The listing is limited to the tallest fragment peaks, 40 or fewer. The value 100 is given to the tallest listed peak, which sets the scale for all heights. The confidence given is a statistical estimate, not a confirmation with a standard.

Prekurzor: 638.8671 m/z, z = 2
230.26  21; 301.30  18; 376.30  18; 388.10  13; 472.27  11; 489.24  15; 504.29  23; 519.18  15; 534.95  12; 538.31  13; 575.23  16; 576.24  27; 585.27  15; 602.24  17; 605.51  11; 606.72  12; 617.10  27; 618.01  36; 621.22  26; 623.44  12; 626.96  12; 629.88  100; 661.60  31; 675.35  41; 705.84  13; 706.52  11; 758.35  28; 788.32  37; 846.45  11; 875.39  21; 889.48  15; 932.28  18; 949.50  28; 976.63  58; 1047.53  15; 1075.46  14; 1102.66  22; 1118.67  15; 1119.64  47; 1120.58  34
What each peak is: y4 489.24, y5 602.24, y7 758.35, y8 889.48, y9 976.63, b1 301.30, b2 388.10, b3 519.18, b4 576.24, b5 675.35, b6 788.32, b7 875.39, b8 932.28, b9 1102.66, y4-NH3 472.27, y5-NH3 585.27, p-H2O^2 629.88
Candidate: (tmt)-ASMGVLSGK(ac)R - 99%
Mass error: +1.9 ppm; Explained intensity: 51%; Protein: TP53-binding protein 1 (TP53BP1, Q12888); Protein positions: 1659-1668

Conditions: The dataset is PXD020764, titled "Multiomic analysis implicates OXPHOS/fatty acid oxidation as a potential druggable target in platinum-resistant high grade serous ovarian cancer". The sample material stems from Homo sapiens. Sample conditions: material: cells; health: high grade serous ovarian cancer; extract: acetyl-lysine peptide enrichment (acetylome); multiplexed conditions: cell line pairs (platinum-sensitive and resistant), carboplatin 8 h, 24 h or vehicle, plus bridge channel. Digestion: trypsin. The fragmentation method was CID, and the measurements were made on Orbitrap Fusion. Fragment tolerance: 0.5 m/z.